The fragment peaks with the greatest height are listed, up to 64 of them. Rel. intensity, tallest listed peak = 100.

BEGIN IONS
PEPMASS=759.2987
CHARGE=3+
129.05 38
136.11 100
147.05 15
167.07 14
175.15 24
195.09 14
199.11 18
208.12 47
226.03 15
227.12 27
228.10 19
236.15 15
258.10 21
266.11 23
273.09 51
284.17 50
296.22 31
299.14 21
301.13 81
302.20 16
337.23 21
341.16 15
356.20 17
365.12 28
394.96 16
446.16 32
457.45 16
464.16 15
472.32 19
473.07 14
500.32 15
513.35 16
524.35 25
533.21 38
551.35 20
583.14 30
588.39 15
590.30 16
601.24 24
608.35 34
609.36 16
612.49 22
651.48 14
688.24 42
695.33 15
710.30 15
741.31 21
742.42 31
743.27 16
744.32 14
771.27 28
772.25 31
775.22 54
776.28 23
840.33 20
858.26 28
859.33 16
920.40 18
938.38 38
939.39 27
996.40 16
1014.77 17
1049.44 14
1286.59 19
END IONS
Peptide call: HYYSGYSSS(+79.97)PEYSSESTHK
Confidence: 0.75
Not ruled out: HYYSGYSS(+79.97)SPEYSSESTHK [0.15]; HYYSGYS(+79.97)SSPEYSSESTHK [0.05]
The fragments leave the site open.
Ion assignments under the best match: y1-18 at 129.05 | imm(Y) at 136.11 | y1 at 147.05 | y2-18 at 266.11 | a2 at 273.09 | y2 at 284.17 | b2 at 301.13 | b3-18 at 446.16 | b3 at 464.16 | y4 at 472.32 | b4-18 at 533.21 | y10^2 at 583.14 | b5-18 at 590.30 | y5 at 601.24 | b5 at 608.35 | b5 isotope at 609.36 | y6 at 688.24 | b12-18^2 at 742.42 | b6 at 771.27 | y7 at 775.22 | y7 isotope at 776.28 | b7-18 at 840.33 | b7 at 858.26 | b7 isotope at 859.33 | y8-18 at 920.40 | y8 at 938.38 | y8 isotope at 939.39 | y9-18 at 1049.44

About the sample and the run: The biological source of the sample is Mus musculus. Experimental condition: material: spinal cord lysate; extract: SDS-PAGE gel slice, in-gel trypsin digest. The instrument in this experiment was Orbitrap Fusion Lumos. MS2 resolution: low (0.5 m/z tolerance).